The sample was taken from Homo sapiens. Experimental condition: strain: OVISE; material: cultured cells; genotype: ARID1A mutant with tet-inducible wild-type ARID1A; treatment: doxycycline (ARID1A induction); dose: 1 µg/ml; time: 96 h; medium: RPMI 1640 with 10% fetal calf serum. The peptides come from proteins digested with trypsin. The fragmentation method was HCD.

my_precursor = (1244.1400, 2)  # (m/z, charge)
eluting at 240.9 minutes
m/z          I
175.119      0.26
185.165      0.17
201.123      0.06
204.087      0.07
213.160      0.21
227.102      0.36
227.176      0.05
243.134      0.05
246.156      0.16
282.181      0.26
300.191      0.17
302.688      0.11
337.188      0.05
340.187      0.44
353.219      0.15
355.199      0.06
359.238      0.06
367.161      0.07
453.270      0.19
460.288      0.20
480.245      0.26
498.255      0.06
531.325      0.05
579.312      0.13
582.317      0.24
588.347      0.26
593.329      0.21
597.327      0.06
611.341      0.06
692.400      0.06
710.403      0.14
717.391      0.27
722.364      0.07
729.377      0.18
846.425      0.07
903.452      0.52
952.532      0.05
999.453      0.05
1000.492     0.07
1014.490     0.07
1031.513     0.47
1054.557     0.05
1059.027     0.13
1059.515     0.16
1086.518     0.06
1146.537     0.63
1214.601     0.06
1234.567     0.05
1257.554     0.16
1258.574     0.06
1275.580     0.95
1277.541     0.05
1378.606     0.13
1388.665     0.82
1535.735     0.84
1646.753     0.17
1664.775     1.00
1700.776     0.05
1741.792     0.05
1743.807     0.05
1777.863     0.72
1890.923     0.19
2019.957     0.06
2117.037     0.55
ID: VLSAPELLEFLEDQGEEGATLAR - 0.99
PTMs: none
Formula: C109H175N27O39
Precursor mass error: +4.6 ppm
Cleavages seen: 20 of 22
Protein match: 1-phosphatidylinositol 4,5-bisphosphate phosphodiesterase delta-3 (PLCD3, Q8N3E9)
Position in protein: 269-291
Peak labels:
- y1, 175.12
- y2, 246.16
- y3, 359.24
- y4, 460.29
- y5, 531.33
- y6, 588.35
- y7, 717.39
- y8, 846.43
- y9, 903.45
- y10, 1031.51
- y11, 1146.54
- y12, 1275.58
- y13, 1388.67
- y14, 1535.74
- y15, 1664.78
- y16, 1777.86
- y19, 2117.04
- y19^2, 1059.03
- b2, 213.16
- b3, 300.19
- b6, 597.33
- b7, 710.40
- b9, 952.53
- y10-NH3, 1014.49
- y15-H2O, 1646.75
- b3-H2O, 282.18
- b4-H2O, 353.22
- b6-H2O, 579.31
- b7-H2O, 692.40
- a2, 185.17
- int LS, 201.12
- int PE, 227.10
- int LL, 227.18
- int EL, 243.13
- int PEL, 340.19
- int PELL, 453.27
- int PELLE, 582.32
- int PELLEF, 729.38